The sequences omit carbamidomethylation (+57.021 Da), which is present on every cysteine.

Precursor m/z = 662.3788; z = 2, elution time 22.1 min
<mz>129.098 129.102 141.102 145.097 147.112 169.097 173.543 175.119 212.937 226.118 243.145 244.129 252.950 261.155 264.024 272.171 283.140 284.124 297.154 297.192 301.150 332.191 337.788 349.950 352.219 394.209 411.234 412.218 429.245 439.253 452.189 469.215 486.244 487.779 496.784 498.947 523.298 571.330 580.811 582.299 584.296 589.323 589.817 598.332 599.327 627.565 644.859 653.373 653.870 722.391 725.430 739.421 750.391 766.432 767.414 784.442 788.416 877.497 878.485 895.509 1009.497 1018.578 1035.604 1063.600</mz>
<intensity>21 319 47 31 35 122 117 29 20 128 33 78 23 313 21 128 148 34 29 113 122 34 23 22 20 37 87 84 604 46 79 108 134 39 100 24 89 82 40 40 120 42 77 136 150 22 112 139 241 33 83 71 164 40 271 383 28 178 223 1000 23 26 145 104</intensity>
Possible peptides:
1. QGSGRIPAKPANK, 0.99
Precursor error: +0.9 ppm; Share of listed intensity explained: 74%; Bond coverage: 7 of 12; Measured neutral mass: 1322.743 Da
Explained peaks: {"b9": 895.509, "y4": 429.245, "y1-H2O": 129.102, "y2": 261.155, "b8": 767.414, "precursor-NH3^2": 653.870, "b9-NH3": 878.485, "b9-H2O": 877.497, "b8-NH3": 750.391, "b6": 599.327, "internal-PAN": 283.140, "a11": 1035.604, "precursor-H2O^2": 653.373, "b5": 486.244, "internal-PA": 169.097, "internal-PAK": 297.192, "b5-NH3": 469.215, "b11": 1063.600, "b10^2": 496.784, "b11-H2O^2": 523.298, "y4-H2O": 411.234, "y4-NH3": 412.218, "y7": 725.430, "a6": 571.330, "y2-NH3": 244.129, "a8": 739.421, "internal-PA-CO": 141.102, "b9-H2O^2": 439.253, "b12^2": 589.323, "b6-NH3": 582.299, "b12-NH3^2": 580.811, "b10-H2O^2": 487.779, "y1": 147.112, "y3": 332.191, "y2-H2O": 243.145}

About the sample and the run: Digestion was done with trypsin. Note that the instrument was Orbitrap Fusion.